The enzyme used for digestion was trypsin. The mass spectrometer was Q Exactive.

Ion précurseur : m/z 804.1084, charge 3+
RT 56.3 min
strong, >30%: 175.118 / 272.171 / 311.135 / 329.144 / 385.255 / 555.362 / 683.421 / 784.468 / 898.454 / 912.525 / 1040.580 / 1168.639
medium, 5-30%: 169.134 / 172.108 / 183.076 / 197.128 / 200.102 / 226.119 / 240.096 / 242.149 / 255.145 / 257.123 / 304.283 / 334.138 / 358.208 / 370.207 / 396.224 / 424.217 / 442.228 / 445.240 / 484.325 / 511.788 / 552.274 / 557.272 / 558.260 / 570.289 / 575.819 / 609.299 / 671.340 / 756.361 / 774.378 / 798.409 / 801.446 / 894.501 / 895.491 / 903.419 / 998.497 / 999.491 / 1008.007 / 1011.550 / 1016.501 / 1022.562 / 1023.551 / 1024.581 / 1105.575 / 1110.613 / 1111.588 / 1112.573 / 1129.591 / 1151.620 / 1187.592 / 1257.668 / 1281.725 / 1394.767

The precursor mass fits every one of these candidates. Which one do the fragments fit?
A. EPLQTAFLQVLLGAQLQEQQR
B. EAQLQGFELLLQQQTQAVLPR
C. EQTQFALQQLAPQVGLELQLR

B
In terms of matched b and y ions, the counts are 1 for A, 18 for B and 2 for C.

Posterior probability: 99%
Ions assigned:
y1 +R	175.118
y2 +P	272.171
y3 +L	385.255
y4 +V	484.325
y5 +A	555.362
y6 +Q	683.421
y7 +T	784.468
y8 +Q	912.525
y9 +Q	1040.580
y10 +Q	1168.639
y11 +L	1281.725
b3 +EAQ	329.144
b4 +L	442.228
b5 +Q	570.289
b7 +GF	774.378
b8 +E	903.419
b9 +L	1016.501
b10 +L	1129.591
y2-NH3	255.145
y8-H2O	894.501
y8-NH3	895.491
y9-H2O	1022.562
y9-NH3	1023.551
y9-H2O^2+	511.788
y10-NH3	1151.620
y10-H2O^2+	575.819
b2-H2O	183.076
b3-H2O	311.135
b4-H2O	424.217
b5-H2O	552.274
b6-H2O	609.299
b7-H2O	756.361
b9-H2O	998.497
b9-NH3	999.491
b10-H2O	1111.588
b10-NH3	1112.573
internal-QL	242.149
internal-QQ	257.123
internal-GFE	334.138
internal-QLQ	370.207
Probably co-isolated: QAPVEEFLTHFVLPDLQSPNK (3+), giving b2 200.102, y3 358.208, b4 396.224, y4 445.240, y9 1011.550, y10 1110.613